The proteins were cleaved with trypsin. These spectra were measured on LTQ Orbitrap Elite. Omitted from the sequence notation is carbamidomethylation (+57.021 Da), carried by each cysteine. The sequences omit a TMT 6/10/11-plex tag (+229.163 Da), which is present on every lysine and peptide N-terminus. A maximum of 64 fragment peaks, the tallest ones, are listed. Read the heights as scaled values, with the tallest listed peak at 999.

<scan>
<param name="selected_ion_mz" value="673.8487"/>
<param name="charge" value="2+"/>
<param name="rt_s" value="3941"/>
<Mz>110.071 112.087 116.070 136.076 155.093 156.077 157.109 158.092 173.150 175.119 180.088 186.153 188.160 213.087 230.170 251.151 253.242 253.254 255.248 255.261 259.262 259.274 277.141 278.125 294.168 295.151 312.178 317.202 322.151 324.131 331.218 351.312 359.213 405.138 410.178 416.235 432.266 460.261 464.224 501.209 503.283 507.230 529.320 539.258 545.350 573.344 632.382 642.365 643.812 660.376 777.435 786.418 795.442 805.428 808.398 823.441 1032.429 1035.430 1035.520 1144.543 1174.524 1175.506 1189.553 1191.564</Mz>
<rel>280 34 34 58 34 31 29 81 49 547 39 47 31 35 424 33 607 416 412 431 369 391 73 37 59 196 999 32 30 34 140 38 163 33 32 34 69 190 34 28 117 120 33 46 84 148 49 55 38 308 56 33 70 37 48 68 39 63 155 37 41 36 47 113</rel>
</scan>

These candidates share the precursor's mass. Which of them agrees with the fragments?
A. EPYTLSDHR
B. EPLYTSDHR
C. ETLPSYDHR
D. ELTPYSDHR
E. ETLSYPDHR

E; ETLSYPDHR. Match counts for b and y ions: 4 for A, 4 for B, 6 for C, 5 for D and 8 for E.

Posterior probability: 0.99
Peak labels: 110.071 = imm H, 112.087 = imm R-NH3, 136.076 = imm Y, 157.109 = y1-H2O, 158.092 = y1-NH3, 175.119 = y1, 213.087 = PD internal, 230.170 = tag ion, 294.168 = y2-H2O, 295.151 = y2-NH3, 312.178 = y2, 331.218 = a1, 359.213 = b1, 410.178 = y3-NH3, 432.266 = a2, 460.261 = b2, 507.230 = y4-NH3, 545.350 = a3, 573.344 = b3, 632.382 = a4, 642.365 = b4-H2O, 660.376 = b4, 795.442 = a5, 805.428 = b5-H2O, 823.441 = b5, 1035.520 = b7